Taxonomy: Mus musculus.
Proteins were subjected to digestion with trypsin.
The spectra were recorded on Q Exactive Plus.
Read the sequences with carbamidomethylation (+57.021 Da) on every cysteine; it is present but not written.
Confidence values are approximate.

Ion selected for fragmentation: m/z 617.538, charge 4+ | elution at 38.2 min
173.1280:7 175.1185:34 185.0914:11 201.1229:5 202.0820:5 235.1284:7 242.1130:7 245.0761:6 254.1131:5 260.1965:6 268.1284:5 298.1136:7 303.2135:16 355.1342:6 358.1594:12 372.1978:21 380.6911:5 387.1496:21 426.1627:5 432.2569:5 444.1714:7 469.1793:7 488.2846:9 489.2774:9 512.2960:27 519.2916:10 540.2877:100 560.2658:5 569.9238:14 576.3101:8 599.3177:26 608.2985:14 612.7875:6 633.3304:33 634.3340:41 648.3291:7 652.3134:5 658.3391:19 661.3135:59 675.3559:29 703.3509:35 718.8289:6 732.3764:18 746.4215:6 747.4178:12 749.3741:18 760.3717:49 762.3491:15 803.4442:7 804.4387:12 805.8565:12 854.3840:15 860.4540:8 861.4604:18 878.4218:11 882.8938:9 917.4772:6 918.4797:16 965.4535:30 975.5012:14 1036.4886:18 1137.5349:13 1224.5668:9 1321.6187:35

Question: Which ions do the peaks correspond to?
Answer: 175.1185 [y(1)], 303.2135 [y(2)], 432.2569 [y(3)], 519.2916 [y(4)], 648.3291 [y(5)], 749.3741 [y(6)], 878.4218 [y(7)], 965.4535 [y(8)], 1036.4886 [y(9)], 1137.5349 [y(10)], 1224.5668 [y(11)], 612.7875 [y(11)(2+)], 1321.6187 [y(12)], 661.3135 [y(12)(2+)], 718.8289 [y(13)(2+)], 762.3491 [y(14)(2+)], 805.8565 [y(15)(2+)], 854.3840 [y(16)(2+)], 569.9238 [y(16)(3+)], 882.8938 [y(17)(2+)], 372.1978 [b(4)], 235.1284 [b(5)(2+)], 540.2877 [b(6)], 703.3509 [b(7)], 760.3717 [b(8)], 380.6911 [b(8)(2+)], 560.2658 [y(10)-H2O(2+)], 652.3134 [y(12)-H2O(2+)], 512.2960 [a(6)], 675.3559 [a(7)], 732.3764 [a(8)], 185.0914 [internal PS], 242.1130 [internal GPS], 387.1496 [internal PSSD]

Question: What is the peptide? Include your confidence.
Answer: RTGGPAYGPSSDPSTASETESEKR [0.99]

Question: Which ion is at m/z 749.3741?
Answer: The signal at m/z 749.3741 corresponds to y(6), namely the last 6 residues (TESEKR), charge 1+.

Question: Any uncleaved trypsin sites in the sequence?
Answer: Total missed: 2 (after R1 and K23).

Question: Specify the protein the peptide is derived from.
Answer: RNA-binding protein FXR2 (Fxr2, Q9WVR4), residues 439 to 462.

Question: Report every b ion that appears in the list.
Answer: b4, b5, b6, b7 and b8.